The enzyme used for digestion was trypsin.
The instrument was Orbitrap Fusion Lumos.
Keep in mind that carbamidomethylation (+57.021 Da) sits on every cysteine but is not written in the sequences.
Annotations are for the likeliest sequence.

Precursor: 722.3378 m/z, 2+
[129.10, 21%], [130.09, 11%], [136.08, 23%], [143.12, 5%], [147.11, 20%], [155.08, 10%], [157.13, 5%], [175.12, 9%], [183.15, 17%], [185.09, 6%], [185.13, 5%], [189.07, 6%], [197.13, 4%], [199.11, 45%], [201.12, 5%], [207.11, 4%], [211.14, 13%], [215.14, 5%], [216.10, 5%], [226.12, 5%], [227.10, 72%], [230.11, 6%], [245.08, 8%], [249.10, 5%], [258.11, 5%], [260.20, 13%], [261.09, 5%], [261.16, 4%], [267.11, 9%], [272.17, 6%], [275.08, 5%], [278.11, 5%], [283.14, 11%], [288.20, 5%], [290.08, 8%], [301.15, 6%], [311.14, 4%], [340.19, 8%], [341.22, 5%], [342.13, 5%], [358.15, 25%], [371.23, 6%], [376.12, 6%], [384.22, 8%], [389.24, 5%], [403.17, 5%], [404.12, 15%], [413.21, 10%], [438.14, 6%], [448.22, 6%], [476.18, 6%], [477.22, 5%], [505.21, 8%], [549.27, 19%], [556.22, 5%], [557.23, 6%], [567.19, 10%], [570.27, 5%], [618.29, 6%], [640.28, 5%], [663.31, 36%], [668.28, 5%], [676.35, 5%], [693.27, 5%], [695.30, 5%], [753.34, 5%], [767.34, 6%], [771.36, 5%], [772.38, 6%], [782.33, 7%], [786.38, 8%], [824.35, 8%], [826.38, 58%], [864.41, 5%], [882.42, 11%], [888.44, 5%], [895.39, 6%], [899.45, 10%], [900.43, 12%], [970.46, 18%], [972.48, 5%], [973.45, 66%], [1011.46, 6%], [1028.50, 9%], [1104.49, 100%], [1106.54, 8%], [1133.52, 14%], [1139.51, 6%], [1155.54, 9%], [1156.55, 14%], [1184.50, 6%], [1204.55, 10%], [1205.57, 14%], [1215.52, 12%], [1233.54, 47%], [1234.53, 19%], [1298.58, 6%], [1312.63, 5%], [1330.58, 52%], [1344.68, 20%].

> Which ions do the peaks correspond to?
129.10,y1-H2O
130.09,y1-NH3
136.08,Y immonium
147.11,y1
183.15,a2
199.11,PE-CO internal
211.14,b2
227.10,PE internal
260.20,y2
261.09,EM internal
275.08,NC internal
278.11,YN internal
290.08,CE internal
311.14,FY internal
340.19,b3
358.15,PEM internal
371.23,y3-H2O
389.24,y3
403.17,CEI internal
404.12,NCE internal
438.14,YNC internal
505.21,PEMF internal
549.27,y4
556.22,MFYN internal
567.19,YNCE internal
618.29,b5
663.31,y5
668.28,PEMFY internal
826.38,y6
895.39,b7
973.45,y7
1104.49,y8
1215.52,y9-H2O
1233.54,y9
1330.58,y10

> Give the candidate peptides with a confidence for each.
IPEMFYNCEIK (confidence 0.99)

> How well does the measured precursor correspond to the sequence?
Taking 722.3360 as the calculated m/z, the error equals +2.5 ppm.